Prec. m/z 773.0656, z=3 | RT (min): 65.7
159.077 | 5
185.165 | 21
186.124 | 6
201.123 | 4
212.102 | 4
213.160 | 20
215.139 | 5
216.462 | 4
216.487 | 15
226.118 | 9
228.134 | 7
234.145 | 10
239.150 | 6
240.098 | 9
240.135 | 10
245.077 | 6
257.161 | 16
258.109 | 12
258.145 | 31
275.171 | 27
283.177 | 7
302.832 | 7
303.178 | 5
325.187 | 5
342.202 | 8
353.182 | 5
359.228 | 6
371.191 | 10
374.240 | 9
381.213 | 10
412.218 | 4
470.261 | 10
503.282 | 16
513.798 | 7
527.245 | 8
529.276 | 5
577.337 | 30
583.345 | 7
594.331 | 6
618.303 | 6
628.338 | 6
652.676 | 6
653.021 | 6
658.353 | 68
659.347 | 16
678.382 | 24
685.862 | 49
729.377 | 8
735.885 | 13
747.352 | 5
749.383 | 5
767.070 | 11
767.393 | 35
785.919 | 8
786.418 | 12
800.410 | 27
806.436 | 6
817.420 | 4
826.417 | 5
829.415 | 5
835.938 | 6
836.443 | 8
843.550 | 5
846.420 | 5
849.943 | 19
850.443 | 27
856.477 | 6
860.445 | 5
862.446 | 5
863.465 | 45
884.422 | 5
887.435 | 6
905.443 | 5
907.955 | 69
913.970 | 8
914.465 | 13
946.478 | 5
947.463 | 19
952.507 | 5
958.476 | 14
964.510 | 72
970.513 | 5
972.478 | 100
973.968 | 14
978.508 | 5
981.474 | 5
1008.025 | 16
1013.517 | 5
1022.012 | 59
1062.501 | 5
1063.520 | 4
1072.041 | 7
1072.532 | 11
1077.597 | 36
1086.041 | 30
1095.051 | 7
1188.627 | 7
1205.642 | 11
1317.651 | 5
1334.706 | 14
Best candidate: SAADGPRVFRVVDSIEDEVQK
How sure: secure
PTMs: none
Elemental formula: C99H161N29O35
Intensity explained: 40%
Precursor neutral mass: 2316.175 Da
Order not shown by the fragments: S1-A2, A3-R10
Fragment assignments:
b18^2	972.478
b17^2	907.955
b19^2	1022.012
b13^2	685.862
precursor-NH3^3	767.393
y2-NH3	258.145
b20^2	1086.041
y2	275.171
b16^2	850.443
y8	947.463
y2-H2O	257.161
y4	503.282
b15^2 isotope	786.418
AAD internal	258.109
y3	374.240
b14^2	729.377
b15^2	785.919
y5	618.303
y9	1062.501
y6	747.352
y17-NH3^2	978.508
b10^2	529.276
b2	159.077
b9-NH3	884.422
b3-H2O	212.102
Apparently also in the isolation window: VLEQLTGQTPVFSK (2+, m/z 773.93): b2 213.160, y2 234.145, b3 342.202, y3 381.213, b4 470.261, y5 577.337, b5 583.345, y6 678.382, y7 806.436, y8 863.465, y9 964.510, y10 1077.597

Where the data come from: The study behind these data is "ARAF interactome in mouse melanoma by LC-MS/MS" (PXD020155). This one is from Mus musculus. The sample: strain: NRAS-mutated mouse melanoma cells; material: cultured melanoma cells; medium: HAM F-12 with 10% fetal bovine serum; extract: anti-ARAF immunoprecipitation, on-bead tryptic digest. Protein digestion was performed with trypsin. The fragmentation method was HCD, and the measurements were made on Q Exactive HF-X.